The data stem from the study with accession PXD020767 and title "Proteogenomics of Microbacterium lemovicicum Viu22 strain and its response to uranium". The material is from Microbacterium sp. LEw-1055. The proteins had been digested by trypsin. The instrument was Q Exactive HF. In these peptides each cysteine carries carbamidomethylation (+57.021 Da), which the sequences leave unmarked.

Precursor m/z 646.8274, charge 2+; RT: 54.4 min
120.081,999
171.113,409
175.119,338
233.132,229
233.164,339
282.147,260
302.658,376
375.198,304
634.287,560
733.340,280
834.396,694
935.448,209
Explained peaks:
- y1 +R, 175.119
- y3 +AE, 375.198
- y6 +SGD, 634.287
- y7 +V, 733.340
- y8 +T, 834.396
- y9 +T, 935.448
- a2, 233.164
- F immonium, 120.081
Top candidate: LFPTTVSGDAER (confident)
Modified residues: none | Calculated mass: 1291.6408 Da | Bond coverage: 6 of 11 | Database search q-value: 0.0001